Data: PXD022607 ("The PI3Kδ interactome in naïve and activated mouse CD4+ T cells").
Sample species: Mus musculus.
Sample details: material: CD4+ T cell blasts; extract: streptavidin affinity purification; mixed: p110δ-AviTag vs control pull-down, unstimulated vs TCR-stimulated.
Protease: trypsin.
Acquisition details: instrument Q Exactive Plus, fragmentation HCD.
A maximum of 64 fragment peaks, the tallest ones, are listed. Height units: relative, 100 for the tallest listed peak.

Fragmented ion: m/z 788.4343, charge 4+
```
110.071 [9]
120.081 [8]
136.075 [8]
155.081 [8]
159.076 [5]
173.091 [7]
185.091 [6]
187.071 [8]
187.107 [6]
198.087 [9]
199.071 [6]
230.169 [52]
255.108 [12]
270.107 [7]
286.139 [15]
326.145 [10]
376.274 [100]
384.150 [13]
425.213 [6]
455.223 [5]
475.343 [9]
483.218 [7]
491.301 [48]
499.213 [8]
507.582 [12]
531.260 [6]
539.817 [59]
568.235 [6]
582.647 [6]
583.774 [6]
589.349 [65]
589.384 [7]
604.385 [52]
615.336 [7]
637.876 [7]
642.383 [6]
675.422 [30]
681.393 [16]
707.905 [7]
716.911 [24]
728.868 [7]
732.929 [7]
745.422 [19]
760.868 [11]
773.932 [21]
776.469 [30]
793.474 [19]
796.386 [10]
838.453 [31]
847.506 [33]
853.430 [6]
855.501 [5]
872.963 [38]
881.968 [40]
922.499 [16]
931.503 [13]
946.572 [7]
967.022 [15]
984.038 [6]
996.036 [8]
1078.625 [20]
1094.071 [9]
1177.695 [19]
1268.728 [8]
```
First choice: (+229.16)-TK(+229.16)FQDVPSAGGESVAGGGTVATALDK(+229.16)
Reliability: 99%
Mods: a TMT 6/10/11-plex tag on the N-terminus, a TMT 6/10/11-plex tag on K2 and a TMT 6/10/11-plex tag on K26
Explained intensity: 76%
Backbone bonds with an ion: 18 of 25
Taxon: Mus musculus
Neutral mass: 3149.708 Da
Order taken from the database: T1-D5, G16-T19
Peak assignments:
```
110.071 [9] "?"
120.081 [8] "Imm-F"
136.075 [8] "?"
155.081 [8] "AT-H2O internal"
159.076 [5] "SA internal"
173.091 [7] "AT internal"
185.091 [6] "PS internal"
187.071 [8] "GE internal"
187.107 [6] "SV internal"
198.087 [9] "?"
199.071 [6] "?"
230.169 [52] "cleaved tag"
255.108 [12] "?"
270.107 [7] "?"
286.139 [15] "?"
326.145 [10] "?"
376.274 [100] "y1"
384.150 [13] "?"
425.213 [6] "?"
455.223 [5] "?"
475.343 [9] "?"
483.218 [7] "?"
491.301 [48] "y2"
499.213 [8] "PSAGGE internal"
507.582 [12] "?"
531.260 [6] "?"
539.817 [59] "b5++"
568.235 [6] "?"
582.647 [6] "?"
583.774 [6] "?"
589.349 [65] "b6++"
589.384 [7] "?"
604.385 [52] "y3"
615.336 [7] "?"
637.876 [7] "b7++"
642.383 [6] "?"
675.422 [30] "y4"
681.393 [16] "b8++"
707.905 [7] "b9-H2O++"
716.911 [24] "b9++"
728.868 [7] "?"
732.929 [7] "?"
745.422 [19] "b10++"
760.868 [11] "?"
773.932 [21] "b11++"
776.469 [30] "y5"
793.474 [19] "?"
796.386 [10] "?"
838.453 [31] "b12++"
847.506 [33] "y6"
853.430 [6] "?"
855.501 [5] "?"
872.963 [38] "b13-H2O++"
881.968 [40] "b13++"
922.499 [16] "b14-H2O++"
931.503 [13] "b14++"
946.572 [7] "y7"
967.022 [15] "b15++"
984.038 [6] "?"
996.036 [8] "?"
1078.625 [20] "b5"
1094.071 [9] "b19-H2O++"
1177.695 [19] "b6"
1268.728 [8] "?"
```